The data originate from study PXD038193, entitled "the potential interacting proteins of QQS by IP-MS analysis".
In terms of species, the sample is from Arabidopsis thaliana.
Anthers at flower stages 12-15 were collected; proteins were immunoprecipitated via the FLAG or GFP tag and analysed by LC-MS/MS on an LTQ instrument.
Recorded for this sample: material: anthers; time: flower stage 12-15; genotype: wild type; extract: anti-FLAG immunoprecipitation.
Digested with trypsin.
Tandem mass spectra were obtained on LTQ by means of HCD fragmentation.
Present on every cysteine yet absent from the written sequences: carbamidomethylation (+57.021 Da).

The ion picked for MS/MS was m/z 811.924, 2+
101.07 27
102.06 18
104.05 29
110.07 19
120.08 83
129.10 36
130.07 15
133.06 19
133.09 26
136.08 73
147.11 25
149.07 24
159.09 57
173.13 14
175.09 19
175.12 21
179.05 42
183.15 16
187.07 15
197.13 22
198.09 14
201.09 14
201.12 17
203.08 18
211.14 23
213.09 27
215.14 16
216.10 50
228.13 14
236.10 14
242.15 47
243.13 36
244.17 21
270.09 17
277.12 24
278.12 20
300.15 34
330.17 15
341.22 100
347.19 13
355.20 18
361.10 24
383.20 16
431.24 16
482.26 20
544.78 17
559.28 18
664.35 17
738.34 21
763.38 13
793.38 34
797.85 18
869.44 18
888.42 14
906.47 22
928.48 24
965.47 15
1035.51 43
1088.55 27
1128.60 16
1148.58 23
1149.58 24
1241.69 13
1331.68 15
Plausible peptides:
1. HGVQELEIELQSQL - 90%
Formula: C70H115N19O25; Share of listed intensity explained: 17%; Cleavage: one end was not made by the enzyme
Matched peaks:
101.07,immonium Q
102.06,immonium E
110.07,immonium H
242.15,y2-18
243.13,y2-17
347.19,y3
664.35,b6
793.38,b7
906.47,b8
1035.51,b9